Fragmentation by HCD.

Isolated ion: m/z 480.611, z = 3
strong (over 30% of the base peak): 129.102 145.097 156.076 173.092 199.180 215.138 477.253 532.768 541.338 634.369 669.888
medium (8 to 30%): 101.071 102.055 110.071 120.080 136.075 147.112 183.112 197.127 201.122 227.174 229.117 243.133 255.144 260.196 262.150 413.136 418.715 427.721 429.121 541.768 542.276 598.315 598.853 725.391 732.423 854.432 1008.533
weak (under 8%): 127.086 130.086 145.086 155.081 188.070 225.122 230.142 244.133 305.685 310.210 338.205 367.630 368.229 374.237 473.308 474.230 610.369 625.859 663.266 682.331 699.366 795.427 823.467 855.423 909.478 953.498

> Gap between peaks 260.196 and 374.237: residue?
The two peaks differ by 114.041; this matches asparagine (N), residue mass 114.043.

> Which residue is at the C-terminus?
K (lysine).

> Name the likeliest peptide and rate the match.
  TAADERPIIVNLK - confident, 99%

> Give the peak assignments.
y1 at 147.112 | y2 at 260.196 | y3 at 374.237 | y4 at 473.308 | y9++ at 541.338 | y10++ at 598.853 | y11++ at 634.369 | y12++ at 669.888 | b2 at 173.092 | b8 at 854.432 | b8++ at 427.721 | y1-H2O at 129.102 | y1-NH3 at 130.086 | y11-NH3++ at 625.859 | b2-H2O at 155.081 | b8-H2O++ at 418.715 | a2 at 145.097 | internal II-CO at 199.180 | internal II at 227.174 | imm. E at 102.055

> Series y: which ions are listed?
y1, y2, y3, y4, y9, y10, y11 and y12.

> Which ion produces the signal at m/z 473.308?
For m/z 473.308, the assignment is y4: the last 4 residues (VNLK), charge 1+.

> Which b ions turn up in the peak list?
b2 and b8.